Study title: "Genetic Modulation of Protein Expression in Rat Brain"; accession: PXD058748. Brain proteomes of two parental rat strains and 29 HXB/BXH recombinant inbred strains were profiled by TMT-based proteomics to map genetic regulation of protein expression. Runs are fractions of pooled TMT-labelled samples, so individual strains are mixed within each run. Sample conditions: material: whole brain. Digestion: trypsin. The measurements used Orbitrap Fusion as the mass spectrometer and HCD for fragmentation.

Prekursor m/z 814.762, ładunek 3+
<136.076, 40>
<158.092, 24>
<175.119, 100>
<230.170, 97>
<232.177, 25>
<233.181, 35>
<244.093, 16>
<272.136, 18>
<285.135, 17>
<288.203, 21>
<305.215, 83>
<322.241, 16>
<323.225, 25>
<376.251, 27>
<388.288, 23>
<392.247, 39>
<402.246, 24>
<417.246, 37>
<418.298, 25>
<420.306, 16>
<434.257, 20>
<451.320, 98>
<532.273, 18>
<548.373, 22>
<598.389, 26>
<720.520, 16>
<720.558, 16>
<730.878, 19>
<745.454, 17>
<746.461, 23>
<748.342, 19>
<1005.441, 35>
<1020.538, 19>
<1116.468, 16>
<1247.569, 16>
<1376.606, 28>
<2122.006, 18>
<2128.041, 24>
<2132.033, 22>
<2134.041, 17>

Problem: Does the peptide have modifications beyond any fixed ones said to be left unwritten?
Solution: Yes. What should be reported: a TMTpro tag on the N-terminus, a TMTpro tag on K2 and carbamidomethylation on C10.

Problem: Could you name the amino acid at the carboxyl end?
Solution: That is arginine (R).

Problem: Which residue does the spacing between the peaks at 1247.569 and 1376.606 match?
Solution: The gap amounts to 129.037; the matching residue is glutamate (E) at residue mass 129.043.

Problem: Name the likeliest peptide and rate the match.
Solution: (+304.21)-SK(+304.21)IEELEEQC(+57.02)GEINR
Reliability: very high, 99%

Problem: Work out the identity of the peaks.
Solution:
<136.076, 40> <none>
<158.092, 24> <y1-NH3>
<175.119, 100> <y1>
<230.170, 97> <none>
<232.177, 25> <none>
<233.181, 35> <none>
<244.093, 16> <none>
<272.136, 18> <y2-NH3>
<285.135, 17> <none>
<288.203, 21> <none>
<305.215, 83> <intact tag>
<322.241, 16> <none>
<323.225, 25> <none>
<376.251, 27> <none>
<388.288, 23> <none>
<392.247, 39> <b1>
<402.246, 24> <y3>
<417.246, 37> <none>
<418.298, 25> <none>
<420.306, 16> <none>
<434.257, 20> <none>
<451.320, 98> <none>
<532.273, 18> <none>
<548.373, 22> <none>
<598.389, 26> <none>
<720.520, 16> <none>
<720.558, 16> <none>
<730.878, 19> <none>
<745.454, 17> <none>
<746.461, 23> <none>
<748.342, 19> <y6>
<1005.441, 35> <y8>
<1020.538, 19> <none>
<1116.468, 16> <y9-H2O>
<1247.569, 16> <y10>
<1376.606, 28> <y11>
<2122.006, 18> <none>
<2128.041, 24> <none>
<2132.033, 22> <none>
<2134.041, 17> <none>

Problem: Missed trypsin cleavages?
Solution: Yes: after K2 (1 in all).

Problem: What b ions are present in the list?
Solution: b1.